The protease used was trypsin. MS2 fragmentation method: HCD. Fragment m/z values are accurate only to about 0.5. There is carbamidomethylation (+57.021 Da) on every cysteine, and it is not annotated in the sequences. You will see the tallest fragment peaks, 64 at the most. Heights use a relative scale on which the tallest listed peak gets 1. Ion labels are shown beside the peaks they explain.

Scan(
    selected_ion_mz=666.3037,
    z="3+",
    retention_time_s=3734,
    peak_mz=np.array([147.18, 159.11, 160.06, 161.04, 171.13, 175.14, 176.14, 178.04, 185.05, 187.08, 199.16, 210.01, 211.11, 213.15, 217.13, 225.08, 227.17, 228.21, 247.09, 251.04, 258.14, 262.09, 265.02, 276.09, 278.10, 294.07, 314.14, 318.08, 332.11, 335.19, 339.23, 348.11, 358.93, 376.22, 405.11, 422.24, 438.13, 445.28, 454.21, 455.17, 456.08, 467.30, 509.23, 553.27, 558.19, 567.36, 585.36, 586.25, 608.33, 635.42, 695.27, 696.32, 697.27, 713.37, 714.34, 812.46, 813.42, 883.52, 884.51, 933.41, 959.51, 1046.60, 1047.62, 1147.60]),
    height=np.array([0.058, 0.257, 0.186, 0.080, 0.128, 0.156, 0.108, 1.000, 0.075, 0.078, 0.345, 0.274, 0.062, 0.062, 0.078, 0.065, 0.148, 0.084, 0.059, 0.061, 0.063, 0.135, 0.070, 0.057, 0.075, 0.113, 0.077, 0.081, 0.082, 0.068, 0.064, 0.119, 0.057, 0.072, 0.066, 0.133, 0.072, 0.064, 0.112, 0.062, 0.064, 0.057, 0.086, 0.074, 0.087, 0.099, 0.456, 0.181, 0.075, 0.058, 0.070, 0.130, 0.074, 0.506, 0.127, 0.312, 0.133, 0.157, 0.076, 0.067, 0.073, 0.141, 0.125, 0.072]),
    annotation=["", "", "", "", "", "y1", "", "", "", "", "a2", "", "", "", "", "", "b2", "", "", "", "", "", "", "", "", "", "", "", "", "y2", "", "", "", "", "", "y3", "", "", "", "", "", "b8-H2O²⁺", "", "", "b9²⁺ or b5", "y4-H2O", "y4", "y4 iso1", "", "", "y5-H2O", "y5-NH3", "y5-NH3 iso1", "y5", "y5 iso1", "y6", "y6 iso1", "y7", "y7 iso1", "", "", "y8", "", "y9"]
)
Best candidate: IIDTDYETYAVQYSCR
Posterior probability: 0.99
Mods: only the fixed ones
Chemical formula: C87H129N21O31S
Share of listed intensity explained: 42%
Observed mass: 1995.889 Da